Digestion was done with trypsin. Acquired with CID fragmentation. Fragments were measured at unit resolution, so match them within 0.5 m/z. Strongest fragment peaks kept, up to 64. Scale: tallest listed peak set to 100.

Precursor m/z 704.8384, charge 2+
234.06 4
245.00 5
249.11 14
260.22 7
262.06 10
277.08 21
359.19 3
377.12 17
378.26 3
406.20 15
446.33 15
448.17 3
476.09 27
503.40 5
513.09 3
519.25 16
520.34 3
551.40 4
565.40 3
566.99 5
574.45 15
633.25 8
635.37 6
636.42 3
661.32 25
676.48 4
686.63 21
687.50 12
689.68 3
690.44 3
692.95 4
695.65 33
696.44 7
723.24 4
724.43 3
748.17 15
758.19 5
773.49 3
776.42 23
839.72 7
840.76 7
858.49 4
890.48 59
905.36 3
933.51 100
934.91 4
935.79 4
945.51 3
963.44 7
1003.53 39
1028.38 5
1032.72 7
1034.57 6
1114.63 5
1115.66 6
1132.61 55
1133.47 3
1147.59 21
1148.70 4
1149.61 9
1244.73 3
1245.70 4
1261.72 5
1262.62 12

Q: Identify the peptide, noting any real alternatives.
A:
1. FEELNDSQWLK [secure, 99%]

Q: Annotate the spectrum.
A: y7 at 890.48, y9 at 1132.61, y8 at 1003.53, parent-H2O 2+ at 695.65, y5 at 661.32, y6 at 776.42, b2 at 277.08, b4 at 519.25, b3 at 406.20, y4 at 574.45, y3 at 446.33, a2 at 249.11, b10 at 1262.62, b9 at 1149.61, b5 at 633.25, b8 at 963.44, y2 at 260.22, y9-NH3 at 1115.66, y10 at 1261.72, y9 2+ at 566.99, y9-H2O at 1114.63, y9 13C at 1133.47, b8-H2O at 945.51, b4 13C at 520.34

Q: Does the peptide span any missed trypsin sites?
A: Zero.

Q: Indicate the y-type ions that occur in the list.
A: y2, y3, y4, y5, y6, y7, y8, y9 and y10.

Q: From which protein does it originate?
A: Uncharacterized protein YkrK (ykrK, O31656), residues 194 to 204.